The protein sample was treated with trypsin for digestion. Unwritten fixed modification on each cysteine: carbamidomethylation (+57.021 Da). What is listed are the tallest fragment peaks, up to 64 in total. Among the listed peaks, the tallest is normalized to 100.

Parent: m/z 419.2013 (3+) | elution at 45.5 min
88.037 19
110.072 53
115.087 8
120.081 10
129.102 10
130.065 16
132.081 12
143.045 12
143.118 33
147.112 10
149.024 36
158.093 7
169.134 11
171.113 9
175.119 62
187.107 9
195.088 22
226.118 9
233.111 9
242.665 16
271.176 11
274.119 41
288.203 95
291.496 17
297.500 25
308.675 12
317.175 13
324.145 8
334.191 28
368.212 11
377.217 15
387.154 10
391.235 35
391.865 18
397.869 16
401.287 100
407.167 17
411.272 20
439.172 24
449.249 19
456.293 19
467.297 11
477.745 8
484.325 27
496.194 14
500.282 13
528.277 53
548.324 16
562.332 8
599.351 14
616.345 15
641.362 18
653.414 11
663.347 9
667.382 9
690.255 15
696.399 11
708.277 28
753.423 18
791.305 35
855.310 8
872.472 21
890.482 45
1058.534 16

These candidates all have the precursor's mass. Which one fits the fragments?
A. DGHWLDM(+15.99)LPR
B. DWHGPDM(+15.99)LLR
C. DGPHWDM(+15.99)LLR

Answer: B
Matches (b and y ions) = 2 for A, 10 for B and 8 for C.

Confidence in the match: high
Matched peaks: 110.072 is immonium H | 158.093 is y1-NH3+ | 175.119 is y1+ | 271.176 is y2-NH3+ | 274.119 is a2+ | 288.203 is y2+ | 397.869 is precursor-CH4SO+++ | 401.287 is y3+ | 407.167 is HGPD internal | 439.172 is b3+ | 477.745 is y8++ | 484.325 is y4-CH4SO+ | 496.194 is b4+ | 548.324 is y4+ | 599.351 is y5-CH4SO+ | 663.347 is y5+ | 708.277 is b6+ | 753.423 is y7-CH4SO+ | 855.310 is b7+ | 890.482 is y8-CH4SO+